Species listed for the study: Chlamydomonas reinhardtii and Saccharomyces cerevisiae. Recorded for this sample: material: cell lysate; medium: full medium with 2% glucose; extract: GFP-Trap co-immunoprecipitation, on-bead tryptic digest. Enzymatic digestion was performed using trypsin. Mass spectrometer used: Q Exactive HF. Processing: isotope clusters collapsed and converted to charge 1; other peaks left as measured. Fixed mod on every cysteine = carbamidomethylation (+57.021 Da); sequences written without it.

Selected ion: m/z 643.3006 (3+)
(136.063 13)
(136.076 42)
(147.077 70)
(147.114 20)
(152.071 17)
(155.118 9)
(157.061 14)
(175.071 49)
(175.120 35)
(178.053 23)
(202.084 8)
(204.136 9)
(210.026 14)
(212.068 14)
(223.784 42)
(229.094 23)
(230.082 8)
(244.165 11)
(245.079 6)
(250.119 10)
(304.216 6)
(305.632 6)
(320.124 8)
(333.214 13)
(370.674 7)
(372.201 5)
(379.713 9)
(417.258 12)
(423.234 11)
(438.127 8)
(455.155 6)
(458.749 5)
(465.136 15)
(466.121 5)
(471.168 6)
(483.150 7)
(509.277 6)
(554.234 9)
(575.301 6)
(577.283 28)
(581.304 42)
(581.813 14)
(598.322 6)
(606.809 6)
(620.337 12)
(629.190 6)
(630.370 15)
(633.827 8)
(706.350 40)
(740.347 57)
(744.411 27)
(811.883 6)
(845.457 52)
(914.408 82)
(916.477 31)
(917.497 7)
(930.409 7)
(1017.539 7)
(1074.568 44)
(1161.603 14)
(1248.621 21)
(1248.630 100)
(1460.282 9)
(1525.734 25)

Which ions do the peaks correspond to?
- y1, 175.120
- y3, 417.258
- y5, 630.370
- y6, 744.411
- y7, 845.457
- y7++, 423.234
- y8++, 458.749
- y9, 1017.539
- y9++, 509.277
- y10, 1074.568
- y11, 1161.603
- y11++, 581.304
- y12, 1248.630
- y13++, 706.350
- y14, 1525.734
- b2, 175.071
- y15-NH3++, 811.883
- b2-H2O, 157.061
- a2, 147.077
- internal-SN, 202.084
- internal-NN, 229.094
- Y immonium, 136.076

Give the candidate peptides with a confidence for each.
SSNNNYSSGTATNNVNKR
Confidence: 99%
Close rivals: n/a

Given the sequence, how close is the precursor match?
The deviation from the calculated m/z of 643.2999 is +1.0 ppm.

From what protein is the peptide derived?
Repressor of RNA polymerase III transcription MAF1 (MAF1, P41910, Saccharomyces cerevisiae), residues 189 to 206.

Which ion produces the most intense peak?
The ion y12 accounts for m/z 1248.630: the last 12 residues (SSGTATNNVNKR), charge 1+.

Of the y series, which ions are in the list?
y1, y3, y5, y6, y7, y8, y9, y10, y11, y12, y13 and y14.